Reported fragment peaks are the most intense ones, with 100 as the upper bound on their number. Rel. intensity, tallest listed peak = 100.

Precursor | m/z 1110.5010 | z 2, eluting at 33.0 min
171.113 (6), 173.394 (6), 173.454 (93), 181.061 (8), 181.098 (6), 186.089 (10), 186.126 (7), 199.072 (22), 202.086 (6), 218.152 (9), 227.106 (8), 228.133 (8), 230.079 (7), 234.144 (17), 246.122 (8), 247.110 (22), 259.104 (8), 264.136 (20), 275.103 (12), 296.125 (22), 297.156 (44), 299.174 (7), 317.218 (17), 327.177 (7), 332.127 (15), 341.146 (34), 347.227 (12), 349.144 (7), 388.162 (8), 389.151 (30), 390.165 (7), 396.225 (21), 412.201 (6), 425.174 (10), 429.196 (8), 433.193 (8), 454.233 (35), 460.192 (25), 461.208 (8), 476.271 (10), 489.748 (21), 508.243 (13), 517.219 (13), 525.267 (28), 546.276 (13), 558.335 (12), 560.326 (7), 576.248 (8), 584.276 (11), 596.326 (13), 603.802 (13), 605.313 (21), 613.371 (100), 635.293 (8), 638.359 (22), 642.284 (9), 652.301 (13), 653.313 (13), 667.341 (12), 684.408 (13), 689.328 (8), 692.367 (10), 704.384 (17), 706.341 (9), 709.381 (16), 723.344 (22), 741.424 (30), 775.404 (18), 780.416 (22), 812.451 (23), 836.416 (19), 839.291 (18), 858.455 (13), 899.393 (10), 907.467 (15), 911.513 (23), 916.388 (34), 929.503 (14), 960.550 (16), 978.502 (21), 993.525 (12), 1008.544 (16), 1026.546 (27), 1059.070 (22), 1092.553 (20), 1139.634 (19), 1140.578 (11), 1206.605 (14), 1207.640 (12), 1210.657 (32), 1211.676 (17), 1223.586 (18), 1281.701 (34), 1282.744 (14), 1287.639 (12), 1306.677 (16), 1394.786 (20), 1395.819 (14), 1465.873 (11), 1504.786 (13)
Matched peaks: 234.14 (y2+), 347.23 (y3+), 476.27 (y4+), 605.31 (y5+), 704.38 (y6+), 775.40 (y7+), 1140.58 (y10+), 349.14 (b3+), 1223.59 (y11-CH4SO+), 635.29 (y11-H2O++), 899.39 (y17-NH3++), 275.10 (b2-NH3+), 332.13 (b3-NH3+), 388.16 (b4-H2O+), 389.15 (b4-NH3+), 460.19 (b5-NH3+), 916.39 (b10-NH3+), 264.14 (a2+)
Match: QYGGAGGDNLM(+15.99)YAMAVEELSK, probability 0.65 or QYGGAGGDNLMYAM(+15.99)AVEELSK, probability 0.20
Too few site-determining ions to place the modification firmly.
Protein: Acyl-CoA dehydrogenase, C-terminal domain protein (bcd2, D5RDU9)

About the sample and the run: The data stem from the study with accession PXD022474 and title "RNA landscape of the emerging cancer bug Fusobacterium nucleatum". The sample was taken from Fusobacterium nucleatum subsp. nucleatum ATCC 23726. Recorded for this sample: strain: ATCC 23726. Protease used: trypsin. MS instrument: Orbitrap Fusion | fragmentation: HCD.